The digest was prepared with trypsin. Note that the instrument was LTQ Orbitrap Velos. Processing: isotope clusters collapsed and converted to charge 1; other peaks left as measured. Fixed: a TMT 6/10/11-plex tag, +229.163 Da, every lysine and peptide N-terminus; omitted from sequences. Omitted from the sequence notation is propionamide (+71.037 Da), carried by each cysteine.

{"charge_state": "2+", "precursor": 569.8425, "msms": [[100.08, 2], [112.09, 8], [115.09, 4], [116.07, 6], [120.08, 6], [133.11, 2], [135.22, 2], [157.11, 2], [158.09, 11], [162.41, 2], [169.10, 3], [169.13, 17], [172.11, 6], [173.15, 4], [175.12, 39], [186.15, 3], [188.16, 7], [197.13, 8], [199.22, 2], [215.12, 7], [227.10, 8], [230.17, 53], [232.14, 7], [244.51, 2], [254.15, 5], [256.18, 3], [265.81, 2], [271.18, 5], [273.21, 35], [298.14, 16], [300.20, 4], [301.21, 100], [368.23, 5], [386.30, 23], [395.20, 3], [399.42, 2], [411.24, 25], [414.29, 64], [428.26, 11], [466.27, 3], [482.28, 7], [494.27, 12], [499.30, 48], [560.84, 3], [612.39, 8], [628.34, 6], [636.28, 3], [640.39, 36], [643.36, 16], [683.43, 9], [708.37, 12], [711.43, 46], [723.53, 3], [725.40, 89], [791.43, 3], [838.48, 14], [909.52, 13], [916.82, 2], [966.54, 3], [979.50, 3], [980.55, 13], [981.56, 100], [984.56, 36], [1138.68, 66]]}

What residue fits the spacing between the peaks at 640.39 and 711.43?
The gap equals 71.04 and corresponds to alanine (A), which has a residue mass of 71.04.

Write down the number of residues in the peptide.
Peptide length = 9 residues.

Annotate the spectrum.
{"imm(R-NH3)": 112.09, "y1-H2O+": 157.11, "y1-NH3+": 158.09, "int. AP": 169.10, "int. PV-CO": 169.13, "y1+": 175.12, "int. PV": 197.13, "y2-NH3+": 215.12, "int. PE": 227.10, "intact tag": 230.17, "y2+": 232.14, "int. PVG": 254.15, "a1+": 273.21, "int. PEA": 298.14, "b1+": 301.21, "a2+": 386.30, "int. PEAP": 395.20, "y4-NH3+": 411.24, "b2+": 414.29, "y4+": 428.26, "y5-NH3+": 482.28, "y5+": 499.30, "precursor-H2O++": 560.84, "a4+": 612.39, "y6+": 628.34, "b4+": 640.39, "a5+": 683.43, "y7-NH3+": 708.37, "b5+": 711.43, "y7+": 725.40, "y8+": 838.48, "precursor+": 1138.68}

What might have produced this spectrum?
AIPEAPVGR
Confidence in the match: near certain, 99%

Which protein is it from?
Immunoglobulin superfamily member 8 (Igsf8, Q8R366), residues 203 to 211.

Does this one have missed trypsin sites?
There are none.